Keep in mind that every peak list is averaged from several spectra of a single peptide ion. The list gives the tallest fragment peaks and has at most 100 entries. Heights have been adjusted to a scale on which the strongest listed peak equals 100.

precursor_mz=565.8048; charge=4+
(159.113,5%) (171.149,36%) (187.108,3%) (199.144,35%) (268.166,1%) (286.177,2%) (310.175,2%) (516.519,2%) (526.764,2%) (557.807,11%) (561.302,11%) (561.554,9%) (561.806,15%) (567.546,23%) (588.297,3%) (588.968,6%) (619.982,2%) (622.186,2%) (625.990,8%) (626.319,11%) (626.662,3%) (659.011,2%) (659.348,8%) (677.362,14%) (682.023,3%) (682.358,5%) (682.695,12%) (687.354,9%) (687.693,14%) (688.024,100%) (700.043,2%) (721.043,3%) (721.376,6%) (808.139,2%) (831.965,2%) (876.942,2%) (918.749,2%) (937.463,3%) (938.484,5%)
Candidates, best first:
- VVSVLTVLH[Oxidation]QDW[Oxidation]LNGKEYK (prob. 90%)
PTMs: oxidation on H9 and oxidation on W12
Elemental formula: C103H162N26O31
Calculated mass: 2259.1899 Da
Share of listed intensity explained: 68%
Bonds covered: 6 of 18
Stretches of unproven order: T6-E17, Y18-K19
Assignments: 688.024 = y17+++; 171.149 = a2; 199.144 = b2; 561.806 = parent-NH3++++ isotope; 626.319 = y15+++ isotope; 561.302 = parent-H2O++++; 561.554 = parent-NH3++++; 625.990 = y15+++; 721.376 = y18+++ isotope; 938.484 = y15++; 159.113 = internal VS-CO; 626.662 = y15+++ 2nd isotope; 588.297 = y14+++; 721.043 = y18+++; 187.108 = internal VS; 659.011 = y16+++; 310.175 = y2; 286.177 = b3; 268.166 = b3-H2O

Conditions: Peptides were fragmented with HCD.